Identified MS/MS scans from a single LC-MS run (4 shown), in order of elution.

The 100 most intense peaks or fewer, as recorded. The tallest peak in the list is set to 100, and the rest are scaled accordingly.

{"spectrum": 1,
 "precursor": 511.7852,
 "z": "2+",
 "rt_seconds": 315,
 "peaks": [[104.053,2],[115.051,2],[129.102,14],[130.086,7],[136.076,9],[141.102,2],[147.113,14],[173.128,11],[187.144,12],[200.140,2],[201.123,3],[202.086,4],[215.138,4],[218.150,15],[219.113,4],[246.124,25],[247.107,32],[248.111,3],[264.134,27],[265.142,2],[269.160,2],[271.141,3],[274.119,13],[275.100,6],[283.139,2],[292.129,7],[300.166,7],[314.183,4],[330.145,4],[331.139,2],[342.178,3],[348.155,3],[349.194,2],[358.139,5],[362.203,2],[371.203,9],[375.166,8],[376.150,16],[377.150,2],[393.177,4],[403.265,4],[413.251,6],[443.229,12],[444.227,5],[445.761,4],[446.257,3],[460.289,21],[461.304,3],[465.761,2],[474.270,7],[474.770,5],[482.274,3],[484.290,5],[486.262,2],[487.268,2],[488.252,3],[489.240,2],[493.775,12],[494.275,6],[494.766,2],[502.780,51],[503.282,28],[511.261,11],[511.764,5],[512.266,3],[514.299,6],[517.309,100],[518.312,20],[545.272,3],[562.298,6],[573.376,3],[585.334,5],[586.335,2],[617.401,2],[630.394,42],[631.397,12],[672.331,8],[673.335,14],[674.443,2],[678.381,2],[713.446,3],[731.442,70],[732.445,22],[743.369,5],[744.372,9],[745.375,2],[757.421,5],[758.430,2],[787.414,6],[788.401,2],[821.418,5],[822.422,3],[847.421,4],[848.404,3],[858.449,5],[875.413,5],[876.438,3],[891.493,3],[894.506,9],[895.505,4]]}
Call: QYTLGK[+114.0429]AK (99%)
Chemical formula: C45H75N13O14 | Matched intensity: 67% | Observed mass: 1021.556 Da
Peak labels: 129.102 = y1-H2O, 130.086 = y1-NH3, 136.076 = immonium Y, 147.113 = y1, 187.144 = int TL-CO, 200.140 = y2-H2O, 201.123 = y2-NH3, 215.138 = int TL, 218.150 = y2, 264.134 = a2, 274.119 = b2-H2O, 275.100 = b2-NH3, 292.129 = b2, 300.166 = int GK[+114.0429], 314.183 = int K[+114.0429]A, 371.203 = int GK[+114.0429]A, 375.166 = b3-H2O, 376.150 = b3-NH3, 377.150 = b3-NH3 13C, 393.177 = b3, 413.251 = int LGK[+114.0429], 460.289 = y3, 484.290 = int LGK[+114.0429]A, 488.252 = b4-H2O, 489.240 = b4-NH3, 502.780 = precursor-H2O++, 503.282 = precursor-H2O++ 13C, 514.299 = int TLGK[+114.0429], 517.309 = y4, 518.312 = y4 13C, 545.272 = b5-H2O, 630.394 = y5, 631.397 = y5 13C, 731.442 = y6, 732.445 = y6 13C, 787.414 = b6-H2O, 788.401 = b6-NH3, 858.449 = b7-H2O, 894.506 = y7, 895.505 = y7 13C

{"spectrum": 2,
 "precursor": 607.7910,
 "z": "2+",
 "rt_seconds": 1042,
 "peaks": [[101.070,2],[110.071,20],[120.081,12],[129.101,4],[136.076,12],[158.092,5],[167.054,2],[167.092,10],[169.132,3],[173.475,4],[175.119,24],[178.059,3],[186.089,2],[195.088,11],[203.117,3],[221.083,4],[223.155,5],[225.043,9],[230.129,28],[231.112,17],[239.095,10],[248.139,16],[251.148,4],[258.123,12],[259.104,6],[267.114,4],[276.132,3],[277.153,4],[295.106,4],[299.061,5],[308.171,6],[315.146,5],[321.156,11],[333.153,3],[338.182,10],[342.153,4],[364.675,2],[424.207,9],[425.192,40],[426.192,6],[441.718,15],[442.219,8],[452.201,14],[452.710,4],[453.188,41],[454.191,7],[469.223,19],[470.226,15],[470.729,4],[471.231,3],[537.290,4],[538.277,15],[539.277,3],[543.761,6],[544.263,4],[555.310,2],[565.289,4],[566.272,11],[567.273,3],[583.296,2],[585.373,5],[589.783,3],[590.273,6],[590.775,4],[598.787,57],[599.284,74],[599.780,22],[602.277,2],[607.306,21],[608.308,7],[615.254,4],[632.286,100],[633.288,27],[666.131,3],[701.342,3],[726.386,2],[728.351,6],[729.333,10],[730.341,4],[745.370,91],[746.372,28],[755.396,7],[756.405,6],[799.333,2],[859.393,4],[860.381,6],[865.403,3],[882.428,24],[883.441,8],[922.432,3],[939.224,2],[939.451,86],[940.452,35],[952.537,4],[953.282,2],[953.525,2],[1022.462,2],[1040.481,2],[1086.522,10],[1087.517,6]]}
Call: QFGHIYMYR (99%)
Chemical formula: C57H79N15O13S | Matched intensity: 76% | Observed mass: 1213.567 Da
Peak labels: 101.070 = a1, 110.071 = immonium H, 120.081 = immonium F, 136.076 = immonium Y, 158.092 = y1-NH3, 167.092 = int GH-CO, 175.119 = y1, 195.088 = int GH, 223.155 = int HI-CO, 248.139 = a2, 251.148 = int HI, 258.123 = b2-H2O, 259.104 = b2-NH3, 276.132 = b2, 277.153 = int IY, 308.171 = int GHI, 315.146 = b3-H2O, 321.156 = y2-NH3, 333.153 = b3, 338.182 = y2, 342.153 = int FGH, 364.675 = b6-H2O++, 441.718 = y6++, 442.219 = y6++ 13C, 452.201 = b4-H2O, 453.188 = b4-NH3, 454.191 = b4-NH3 13C, 469.223 = y3, 471.231 = int GHIY, 543.761 = y8++, 544.263 = y8++ 13C, 565.289 = b5-H2O, 566.272 = b5-NH3, 567.273 = b5-NH3 13C, 583.296 = b5, 598.787 = precursor-H2O++, 599.284 = precursor-NH3++, 599.780 = precursor-NH3++ 13C, 615.254 = y4-NH3, 632.286 = y4, 633.288 = y4 13C, 728.351 = b6-H2O, 729.333 = b6-NH3, 730.341 = b6-NH3 13C, 745.370 = y5, 746.372 = y5 13C, 859.393 = b7-H2O, 860.381 = b7-NH3, 865.403 = y6-NH3, 882.428 = y6, 922.432 = y7-NH3, 939.451 = y7, 940.452 = y7 13C, 1022.462 = b8-H2O, 1086.522 = y8, 1087.517 = y8 13C

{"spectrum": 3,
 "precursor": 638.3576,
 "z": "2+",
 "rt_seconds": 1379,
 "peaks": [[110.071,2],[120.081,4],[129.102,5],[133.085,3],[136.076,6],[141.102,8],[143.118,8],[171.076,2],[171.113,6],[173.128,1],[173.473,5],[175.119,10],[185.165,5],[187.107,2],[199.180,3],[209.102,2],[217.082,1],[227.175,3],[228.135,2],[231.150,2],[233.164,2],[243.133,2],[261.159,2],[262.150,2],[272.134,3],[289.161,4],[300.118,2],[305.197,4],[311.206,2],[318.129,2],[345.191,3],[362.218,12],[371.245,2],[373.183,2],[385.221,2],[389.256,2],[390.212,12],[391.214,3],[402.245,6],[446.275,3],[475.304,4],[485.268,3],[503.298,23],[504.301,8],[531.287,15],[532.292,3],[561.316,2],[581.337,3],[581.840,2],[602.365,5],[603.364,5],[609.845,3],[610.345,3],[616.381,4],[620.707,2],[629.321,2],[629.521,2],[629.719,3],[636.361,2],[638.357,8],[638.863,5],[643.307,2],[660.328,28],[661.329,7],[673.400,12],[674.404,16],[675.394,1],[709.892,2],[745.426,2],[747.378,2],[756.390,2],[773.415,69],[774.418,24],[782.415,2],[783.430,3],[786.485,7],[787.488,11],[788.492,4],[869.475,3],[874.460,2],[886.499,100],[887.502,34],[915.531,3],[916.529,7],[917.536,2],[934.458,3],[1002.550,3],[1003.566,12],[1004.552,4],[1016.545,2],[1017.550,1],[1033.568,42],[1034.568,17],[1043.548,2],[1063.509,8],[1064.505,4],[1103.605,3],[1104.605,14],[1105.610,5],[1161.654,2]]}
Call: K[+114.0429]FILEEINR (99%)
Chemical formula: C57H94N16O17 | Matched intensity: 66% | Observed mass: 1274.701 Da
Peak labels: 120.081 = immonium F, 175.119 = y1, 199.180 = int IL-CO, 227.175 = int IL, 228.135 = int IN, 233.164 = int FI-CO, 243.133 = int LE, 261.159 = int FI, 272.134 = y2-NH3, 289.161 = y2, 362.218 = a2, 373.183 = b2-NH3, 385.221 = y3-NH3, 390.212 = b2, 391.214 = b2 13C, 402.245 = y3, 475.304 = a3, 485.268 = b7-H2O++, 503.298 = b3, 504.301 = b3 13C, 531.287 = y4, 532.292 = y4 13C, 616.381 = b4, 638.357 = precursor++, 638.863 = precursor++ 13C, 643.307 = y5-NH3, 660.328 = y5, 661.329 = y5 13C, 745.426 = b5, 756.390 = y6-NH3, 773.415 = y6, 774.418 = y6 13C, 869.475 = y7-NH3, 874.460 = b6, 886.499 = y7, 887.502 = y7 13C, 1016.545 = y8-NH3, 1017.550 = y8-NH3 13C, 1033.568 = y8, 1034.568 = y8 13C

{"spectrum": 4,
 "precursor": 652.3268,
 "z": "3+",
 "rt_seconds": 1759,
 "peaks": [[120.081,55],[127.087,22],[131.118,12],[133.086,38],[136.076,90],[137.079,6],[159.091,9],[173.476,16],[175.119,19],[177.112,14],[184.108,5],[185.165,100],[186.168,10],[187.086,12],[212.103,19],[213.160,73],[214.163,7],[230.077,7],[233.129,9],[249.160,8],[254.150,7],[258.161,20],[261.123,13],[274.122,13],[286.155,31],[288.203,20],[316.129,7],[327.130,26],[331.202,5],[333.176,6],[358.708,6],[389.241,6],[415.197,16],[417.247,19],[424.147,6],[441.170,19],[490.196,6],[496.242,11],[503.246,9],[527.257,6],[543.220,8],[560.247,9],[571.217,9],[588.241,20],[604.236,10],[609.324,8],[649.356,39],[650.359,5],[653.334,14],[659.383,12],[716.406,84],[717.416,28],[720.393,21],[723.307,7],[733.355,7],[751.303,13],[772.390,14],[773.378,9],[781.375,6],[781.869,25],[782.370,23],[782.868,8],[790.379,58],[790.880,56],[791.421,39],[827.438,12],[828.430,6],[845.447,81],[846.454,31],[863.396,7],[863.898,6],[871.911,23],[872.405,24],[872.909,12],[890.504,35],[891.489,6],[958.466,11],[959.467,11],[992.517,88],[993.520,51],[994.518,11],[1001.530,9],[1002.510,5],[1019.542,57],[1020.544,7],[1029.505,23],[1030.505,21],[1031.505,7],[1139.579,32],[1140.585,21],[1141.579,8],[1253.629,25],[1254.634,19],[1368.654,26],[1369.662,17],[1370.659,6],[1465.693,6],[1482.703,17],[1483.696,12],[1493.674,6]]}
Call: VLYPNDNFFEGK[+114.0429]ELR (99%)
Chemical formula: C89H131N23O27 | Matched intensity: 66% | Observed mass: 1953.959 Da
Peak labels: 120.081 = immonium F, 136.076 = immonium Y, 137.079 = immonium Y 13C, 175.119 = y1, 184.108 = int PN-CO, 185.165 = a2, 186.168 = a2 13C, 212.103 = int PN, 213.160 = b2, 214.163 = b2 13C, 230.077 = int ND, 233.129 = int YP-CO, 261.123 = int YP, 288.203 = y2, 327.130 = int PND, 358.708 = y5++, 417.247 = y3, 441.170 = int PNDN, 490.196 = int YPND, 527.257 = y12+++, 588.241 = int PNDNF, 659.383 = y4, 716.406 = y5, 717.416 = y5 13C, 781.375 = y12-H2O++, 781.869 = y12-NH3++, 782.370 = y12-NH3++ 13C, 782.868 = y12-NH3++ 13C2, 790.379 = y12++, 790.880 = y12++ 13C, 827.438 = y6-H2O, 845.447 = y6, 846.454 = y6 13C, 863.396 = y13-NH3++, 863.898 = y13-NH3++ 13C, 871.911 = y13++, 872.405 = y13++ 13C, 872.909 = y13++ 13C2, 992.517 = y7, 993.520 = y7 13C, 994.518 = y7 13C2, 1139.579 = y8, 1140.585 = y8 13C, 1141.579 = y8 13C2, 1253.629 = y9, 1254.634 = y9 13C, 1368.654 = y10, 1369.662 = y10 13C, 1370.659 = y10 13C2, 1482.703 = y11, 1483.696 = y11 13C

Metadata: The analysed material came from Mus musculus. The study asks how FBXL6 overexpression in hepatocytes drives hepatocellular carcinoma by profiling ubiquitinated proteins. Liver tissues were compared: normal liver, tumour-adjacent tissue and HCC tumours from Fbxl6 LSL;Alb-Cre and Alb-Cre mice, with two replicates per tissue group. The sample: material: liver tissue; health: normal tissue. For digestion, trypsin was used. Fragment spectra were generated by HCD and measured on Orbitrap Fusion.